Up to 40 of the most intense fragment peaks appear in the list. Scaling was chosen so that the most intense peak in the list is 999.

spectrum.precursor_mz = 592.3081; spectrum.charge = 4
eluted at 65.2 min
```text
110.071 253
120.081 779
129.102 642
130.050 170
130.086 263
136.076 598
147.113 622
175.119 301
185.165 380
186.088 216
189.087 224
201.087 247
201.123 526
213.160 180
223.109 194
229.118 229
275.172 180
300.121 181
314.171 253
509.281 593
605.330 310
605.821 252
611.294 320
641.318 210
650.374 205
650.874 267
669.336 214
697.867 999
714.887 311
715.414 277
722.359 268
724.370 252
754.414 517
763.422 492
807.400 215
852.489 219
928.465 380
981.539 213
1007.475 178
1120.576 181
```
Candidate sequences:
- EAIVTSEELGQDLEHVEVLQK: probable
Modifications: none; Theoretical neutral mass: 2365.2013 Da; Cleavages seen: 9 of 20; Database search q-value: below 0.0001; Residues the ladder does not order: E1-A2, V4-E8, G10-Q11, D12-L13, H15-L19
Fragment assignments: 147.113 is y1, 275.172 is y2, 852.489 is y7, 981.539 is y8, 605.330 is y10²⁺, 697.867 is y12²⁺, 754.414 is y13²⁺, 201.087 is b2, 314.171 is b3, 129.102 is y1-H2O, 130.086 is y1-NH3, 110.071 is Imm-H

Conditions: Species in the dataset: Homo sapiens and Mus musculus. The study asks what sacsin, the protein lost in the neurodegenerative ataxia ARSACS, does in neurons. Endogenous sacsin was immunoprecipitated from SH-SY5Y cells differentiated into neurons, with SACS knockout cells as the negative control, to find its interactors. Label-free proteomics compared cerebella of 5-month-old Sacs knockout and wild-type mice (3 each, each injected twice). Sample details: strain: C57BL/6; material: cerebellum; genotype: Sacs knockout; extract: whole tissue lysate (8 M urea); method: Orbitrap Exploris 480. Proteins were subjected to digestion with trypsin. Acquired with HCD fragmentation.